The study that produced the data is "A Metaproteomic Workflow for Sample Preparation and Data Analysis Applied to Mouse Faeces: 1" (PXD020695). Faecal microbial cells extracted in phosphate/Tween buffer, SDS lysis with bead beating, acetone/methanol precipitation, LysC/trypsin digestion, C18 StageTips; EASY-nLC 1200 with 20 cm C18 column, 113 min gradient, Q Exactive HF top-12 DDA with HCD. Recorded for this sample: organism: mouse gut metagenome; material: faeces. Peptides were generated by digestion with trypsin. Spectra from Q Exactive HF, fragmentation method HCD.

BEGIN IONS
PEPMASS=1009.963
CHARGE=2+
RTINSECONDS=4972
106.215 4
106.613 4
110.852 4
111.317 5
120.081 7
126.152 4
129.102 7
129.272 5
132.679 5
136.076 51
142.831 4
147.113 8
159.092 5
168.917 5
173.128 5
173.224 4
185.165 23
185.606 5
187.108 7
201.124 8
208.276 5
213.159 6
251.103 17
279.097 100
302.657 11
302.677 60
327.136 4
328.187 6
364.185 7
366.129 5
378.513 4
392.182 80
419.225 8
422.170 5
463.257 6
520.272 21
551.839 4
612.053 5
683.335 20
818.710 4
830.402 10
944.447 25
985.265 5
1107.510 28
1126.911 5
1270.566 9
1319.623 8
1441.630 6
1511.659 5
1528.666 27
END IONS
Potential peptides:
  YDLVSGNYYNFYTNGTK (0.99)
Formula: C93H127N21O30; Monoisotopic mass: 2017.9058 Da; Intensity explained: 72%; Backbone bonds with an ion: 12 of 16; Residues the ladder does not order: Y1-D2, G6-N7, N14-T16
Annotated peaks: b2 = 279.097 | b3 = 392.182 | immonium Y = 136.076 | y9 = 1107.510 | y13 = 1528.666 | y8 = 944.447 | internal LV-CO = 185.165 | y5 = 520.272 | y6 = 683.335 | a2 = 251.103 | y7 = 830.402 | y10 = 1270.566 | y1 = 147.113 | y4 = 419.225 | immonium F = 120.081 | a3 = 364.185 | y1-H2O = 129.102 | internal VS = 187.108 | y12 = 1441.630 | internal LV = 213.159 | internal DLV = 328.187 | internal SGNY = 422.170 | internal YY = 327.136